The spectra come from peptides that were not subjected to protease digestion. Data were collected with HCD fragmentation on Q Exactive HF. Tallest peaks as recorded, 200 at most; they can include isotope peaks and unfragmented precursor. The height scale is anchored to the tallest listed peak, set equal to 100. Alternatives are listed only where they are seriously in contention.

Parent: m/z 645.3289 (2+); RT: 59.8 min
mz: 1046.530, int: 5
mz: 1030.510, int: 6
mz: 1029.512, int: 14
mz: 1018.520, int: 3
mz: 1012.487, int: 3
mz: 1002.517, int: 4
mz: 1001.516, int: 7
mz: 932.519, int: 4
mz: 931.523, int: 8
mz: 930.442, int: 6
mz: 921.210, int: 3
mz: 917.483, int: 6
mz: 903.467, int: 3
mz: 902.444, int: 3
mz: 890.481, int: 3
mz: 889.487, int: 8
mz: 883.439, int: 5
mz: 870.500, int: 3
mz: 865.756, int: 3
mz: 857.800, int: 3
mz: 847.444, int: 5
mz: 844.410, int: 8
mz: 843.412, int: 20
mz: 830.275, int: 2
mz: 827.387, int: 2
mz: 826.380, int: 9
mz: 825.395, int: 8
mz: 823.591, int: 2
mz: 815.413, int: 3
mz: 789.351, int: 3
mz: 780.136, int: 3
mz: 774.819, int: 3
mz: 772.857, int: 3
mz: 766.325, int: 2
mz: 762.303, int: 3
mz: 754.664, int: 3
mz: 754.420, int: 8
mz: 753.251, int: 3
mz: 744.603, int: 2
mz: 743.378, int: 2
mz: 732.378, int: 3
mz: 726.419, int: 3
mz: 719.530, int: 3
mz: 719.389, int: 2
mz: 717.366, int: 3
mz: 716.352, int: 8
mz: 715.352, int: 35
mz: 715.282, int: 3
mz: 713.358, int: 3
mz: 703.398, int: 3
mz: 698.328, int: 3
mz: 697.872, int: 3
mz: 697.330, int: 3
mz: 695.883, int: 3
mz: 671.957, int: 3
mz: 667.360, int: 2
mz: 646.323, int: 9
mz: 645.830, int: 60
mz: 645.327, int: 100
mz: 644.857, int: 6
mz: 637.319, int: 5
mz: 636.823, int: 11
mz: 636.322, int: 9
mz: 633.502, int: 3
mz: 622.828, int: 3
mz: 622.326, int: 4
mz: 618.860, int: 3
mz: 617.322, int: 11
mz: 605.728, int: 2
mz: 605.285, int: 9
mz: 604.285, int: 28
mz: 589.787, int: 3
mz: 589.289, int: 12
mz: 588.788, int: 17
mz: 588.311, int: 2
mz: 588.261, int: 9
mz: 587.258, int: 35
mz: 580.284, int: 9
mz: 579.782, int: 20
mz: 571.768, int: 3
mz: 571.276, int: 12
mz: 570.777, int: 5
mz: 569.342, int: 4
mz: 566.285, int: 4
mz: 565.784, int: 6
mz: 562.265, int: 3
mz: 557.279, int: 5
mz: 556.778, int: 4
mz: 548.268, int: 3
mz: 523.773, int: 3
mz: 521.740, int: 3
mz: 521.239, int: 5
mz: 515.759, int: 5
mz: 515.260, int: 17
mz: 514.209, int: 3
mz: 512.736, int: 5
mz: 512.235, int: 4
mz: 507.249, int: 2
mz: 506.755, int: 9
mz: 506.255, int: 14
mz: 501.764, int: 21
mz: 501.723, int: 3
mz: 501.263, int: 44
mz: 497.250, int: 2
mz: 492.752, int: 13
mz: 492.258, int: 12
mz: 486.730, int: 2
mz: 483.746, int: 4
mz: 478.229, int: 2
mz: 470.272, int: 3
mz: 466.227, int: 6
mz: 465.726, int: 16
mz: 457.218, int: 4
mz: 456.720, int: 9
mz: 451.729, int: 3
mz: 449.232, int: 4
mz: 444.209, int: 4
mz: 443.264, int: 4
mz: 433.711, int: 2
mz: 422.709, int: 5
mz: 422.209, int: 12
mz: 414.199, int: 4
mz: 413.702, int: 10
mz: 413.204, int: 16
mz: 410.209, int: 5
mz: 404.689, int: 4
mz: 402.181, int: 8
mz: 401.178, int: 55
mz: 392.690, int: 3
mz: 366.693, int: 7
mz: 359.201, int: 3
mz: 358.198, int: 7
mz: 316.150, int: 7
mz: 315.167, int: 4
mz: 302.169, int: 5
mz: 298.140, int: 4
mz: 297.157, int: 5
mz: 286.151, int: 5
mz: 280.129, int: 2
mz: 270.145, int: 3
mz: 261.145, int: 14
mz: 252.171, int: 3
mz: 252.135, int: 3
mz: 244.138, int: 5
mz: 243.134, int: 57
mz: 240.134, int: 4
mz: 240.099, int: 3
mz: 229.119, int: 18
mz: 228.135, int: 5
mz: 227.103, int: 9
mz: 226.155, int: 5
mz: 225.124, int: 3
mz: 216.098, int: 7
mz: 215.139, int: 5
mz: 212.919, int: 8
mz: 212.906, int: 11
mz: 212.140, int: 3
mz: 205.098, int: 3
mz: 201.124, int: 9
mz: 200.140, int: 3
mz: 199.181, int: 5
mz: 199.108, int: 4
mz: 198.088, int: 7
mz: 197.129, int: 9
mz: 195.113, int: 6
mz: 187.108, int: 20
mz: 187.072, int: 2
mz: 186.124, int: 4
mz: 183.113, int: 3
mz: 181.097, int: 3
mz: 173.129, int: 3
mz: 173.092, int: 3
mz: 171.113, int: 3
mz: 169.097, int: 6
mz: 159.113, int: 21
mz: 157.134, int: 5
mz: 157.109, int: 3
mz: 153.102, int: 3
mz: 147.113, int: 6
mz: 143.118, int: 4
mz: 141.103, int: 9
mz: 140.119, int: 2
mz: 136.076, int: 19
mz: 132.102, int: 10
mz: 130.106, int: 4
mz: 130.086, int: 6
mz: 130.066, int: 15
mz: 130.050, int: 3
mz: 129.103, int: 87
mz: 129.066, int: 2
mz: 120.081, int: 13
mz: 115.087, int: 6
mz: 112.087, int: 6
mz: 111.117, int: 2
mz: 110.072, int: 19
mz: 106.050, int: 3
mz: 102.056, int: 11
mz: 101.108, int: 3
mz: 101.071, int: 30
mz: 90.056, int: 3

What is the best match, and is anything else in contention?
REDWKQSVEL [99%]

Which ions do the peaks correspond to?
y1 at 132.102; y2 at 261.145; y6 at 703.398; y7 at 889.487; b2 at 286.151; b3 at 401.178; b4 at 587.258; b5 at 715.352; b6 at 843.412; b6++ at 422.209; b7 at 930.442; b7++ at 465.726; b8 at 1029.512; b8++ at 515.260; b9++ at 579.782; y2-H2O at 243.134; b6-H2O at 825.395; b6-NH3 at 826.380; b6-H2O++ at 413.204; b7-H2O++ at 456.720; b8-NH3 at 1012.487; b8-H2O++ at 506.255; b9-H2O++ at 570.777; a6 at 815.413; a7 at 902.444; a8 at 1001.516; parent-H2O++ at 636.322; parent++ at 645.327; internal-QSV-H2O at 297.157; internal-SVE-H2O at 298.140; internal-QSV at 315.167; internal-SVE at 316.150; internal-KQSV at 443.264; internal-QSVE at 444.209; imm Q at 101.071; imm K at 101.108; imm E at 102.056; imm R-NH3 at 112.087; y2-H2O 13C at 244.138; b3 13C at 402.181; b6-H2O++ 13C at 413.702; b6++ 13C at 422.709; b7-H2O++ 13C at 457.218; b7++ 13C at 466.227; b8-H2O++ 13C at 506.755; b8++ 13C at 515.759; b9++ 13C at 580.284; b4 13C at 588.261; parent-H2O++ 13C at 636.823; parent-H2O++ 13C2 at 637.319; parent++ 13C at 645.830; b5 13C at 716.352; b6-NH3 13C at 827.387; b6 13C at 844.410; a8 13C at 1002.517; b8 13C at 1030.510

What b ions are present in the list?
b2, b3, b4, b5, b6, b7, b8 and b9.